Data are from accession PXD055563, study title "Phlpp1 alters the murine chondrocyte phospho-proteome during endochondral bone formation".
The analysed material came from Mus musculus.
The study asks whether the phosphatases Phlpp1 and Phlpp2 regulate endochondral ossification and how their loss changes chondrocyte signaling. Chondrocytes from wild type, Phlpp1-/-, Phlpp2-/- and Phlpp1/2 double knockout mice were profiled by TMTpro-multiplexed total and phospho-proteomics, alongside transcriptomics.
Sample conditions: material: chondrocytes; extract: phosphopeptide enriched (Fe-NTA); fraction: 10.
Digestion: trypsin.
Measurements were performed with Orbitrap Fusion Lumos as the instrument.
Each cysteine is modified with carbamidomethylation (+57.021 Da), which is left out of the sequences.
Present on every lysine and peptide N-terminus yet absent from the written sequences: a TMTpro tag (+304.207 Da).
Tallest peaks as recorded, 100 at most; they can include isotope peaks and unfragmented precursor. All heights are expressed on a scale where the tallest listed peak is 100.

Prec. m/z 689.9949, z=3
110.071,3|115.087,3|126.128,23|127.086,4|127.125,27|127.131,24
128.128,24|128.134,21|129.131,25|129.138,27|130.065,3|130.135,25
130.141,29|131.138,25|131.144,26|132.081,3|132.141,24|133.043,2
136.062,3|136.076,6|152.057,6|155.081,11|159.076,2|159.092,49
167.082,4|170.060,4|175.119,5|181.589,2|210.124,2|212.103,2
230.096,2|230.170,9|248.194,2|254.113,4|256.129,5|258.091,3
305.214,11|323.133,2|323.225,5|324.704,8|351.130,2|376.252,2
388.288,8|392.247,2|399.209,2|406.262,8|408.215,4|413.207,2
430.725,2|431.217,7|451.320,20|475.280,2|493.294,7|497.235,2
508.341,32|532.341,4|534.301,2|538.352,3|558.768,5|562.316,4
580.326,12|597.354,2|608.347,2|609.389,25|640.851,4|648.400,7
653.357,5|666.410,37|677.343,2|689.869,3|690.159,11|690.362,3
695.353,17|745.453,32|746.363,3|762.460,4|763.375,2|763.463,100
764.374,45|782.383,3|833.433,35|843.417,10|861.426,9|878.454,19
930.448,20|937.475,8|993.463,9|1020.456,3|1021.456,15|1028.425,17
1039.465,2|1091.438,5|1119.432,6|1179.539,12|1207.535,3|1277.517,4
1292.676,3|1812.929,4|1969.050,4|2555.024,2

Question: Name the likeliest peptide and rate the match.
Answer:
1) TSSDS(ph)PCWPGTGK, probability 99%

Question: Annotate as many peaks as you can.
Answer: 126.128 -> reporter, 127.086 -> int PG-CO, 127.125 -> reporter, 127.131 -> reporter, 128.128 -> reporter, 128.134 -> reporter, 129.131 -> reporter, 129.138 -> reporter, 130.135 -> reporter, 130.141 -> reporter, 131.138 -> reporter, 131.144 -> reporter, 132.141 -> reporter, 133.043 -> immonium C(cam), 155.081 -> int PG, 159.076 -> int GT, 159.092 -> immonium W, 230.096 -> int PC-CO, 256.129 -> int PGT, 258.091 -> int PC, 305.214 -> cleaved tag, 324.704 -> y4-H2O(2+), 406.262 -> b1, 451.320 -> y1, 475.280 -> y6(2+), 493.294 -> b2, 508.341 -> y2, 562.316 -> b3-H2O, 580.326 -> b3, 609.389 -> y3, 648.400 -> y4-H2O, 666.410 -> y4, 677.343 -> b4-H2O, 695.353 -> b4, 745.453 -> y5-H2O, 763.463 -> y5, 764.374 -> b5-H3PO4, 861.426 -> b6-H3PO4, 1021.456 -> b7-H3PO4, 1091.438 -> a7, 1119.432 -> b7, 1207.535 -> b8-H3PO4

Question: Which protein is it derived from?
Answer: PHD finger protein 3 (Phf3, B2RQG2), residues 1588 to 1600.